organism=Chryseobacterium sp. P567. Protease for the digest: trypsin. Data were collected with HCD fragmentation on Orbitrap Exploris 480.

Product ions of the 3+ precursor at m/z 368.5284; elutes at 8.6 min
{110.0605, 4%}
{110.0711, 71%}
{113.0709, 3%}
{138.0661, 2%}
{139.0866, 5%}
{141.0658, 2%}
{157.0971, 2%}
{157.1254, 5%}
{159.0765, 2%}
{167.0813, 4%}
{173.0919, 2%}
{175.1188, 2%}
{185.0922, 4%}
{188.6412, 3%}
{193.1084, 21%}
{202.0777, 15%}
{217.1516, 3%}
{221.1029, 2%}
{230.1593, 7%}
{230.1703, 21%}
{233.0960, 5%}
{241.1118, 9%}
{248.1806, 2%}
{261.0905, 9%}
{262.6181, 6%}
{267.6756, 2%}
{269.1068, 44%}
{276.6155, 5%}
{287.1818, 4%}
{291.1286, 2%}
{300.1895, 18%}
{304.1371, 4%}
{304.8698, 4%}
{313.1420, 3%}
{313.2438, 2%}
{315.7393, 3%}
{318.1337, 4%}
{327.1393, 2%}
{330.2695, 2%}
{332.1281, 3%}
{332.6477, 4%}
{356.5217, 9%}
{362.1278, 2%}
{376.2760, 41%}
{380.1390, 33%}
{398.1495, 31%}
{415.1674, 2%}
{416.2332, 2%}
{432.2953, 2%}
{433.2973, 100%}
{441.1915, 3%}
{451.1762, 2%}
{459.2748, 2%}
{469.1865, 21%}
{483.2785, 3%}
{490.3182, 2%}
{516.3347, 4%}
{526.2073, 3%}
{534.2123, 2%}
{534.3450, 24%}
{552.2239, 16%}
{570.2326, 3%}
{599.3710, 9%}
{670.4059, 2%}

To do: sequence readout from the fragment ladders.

The neutral mass calculated from the precursor m/z 368.5284 and charge 3+ is 1102.563 Da.

Reading the y ions from the C-terminus, with water plus a proton (19.018) as the start:
y1 376.2760: +357.2582 = K(+229.16)
y2 433.2973: +57.0213 = G
y3 534.3450: +101.0477 = T
Subtracting the last y ion from MH+: 569.23 = unidentified residues

With a proton (1.007) as the starting point, the b ladder from the N-terminus reads:
b2 269.1068: +268.0995 = perhaps H + M (order unknown)
b3 398.1495: +129.0427 = E
b4 469.1865: +71.0370 = A
b5 570.2326: +101.0461 = T
Gap from the last b ion to MH+ - H2O: 515.33 = unidentified residues

These singly charged ions give only part of the sequence: <gap 268.0995>EATTGK[TMT6plex].

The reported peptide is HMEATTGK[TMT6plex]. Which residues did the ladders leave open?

Gap 268.0995 -> HM (268.099)
Total: 1102.564 Da calculated, 1102.563 Da from the precursor.

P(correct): 99%
Matched peaks: y1 (376.2760), y1++ (188.6412), y2 (433.2973), y2++ (217.1516), y3 (534.3450), y3++ (267.6756), b2 (269.1068), b3 (398.1495), b4 (469.1865), b5 (570.2326), y3-H2O (516.3347), b3-H2O (380.1390), b4-H2O (451.1762), b5-H2O (552.2239), b5-H2O++ (276.6155), b6-H2O++ (327.1393), a2 (241.1118), a4 (441.1915), int(TG-H2O) (141.0658), int(TG) (159.0765), int(AT) (173.0919), int(ME-CO) (233.0960), int(ME) (261.0905), int(MEA) (332.1281), imm H (110.0711), whole tag (230.1703)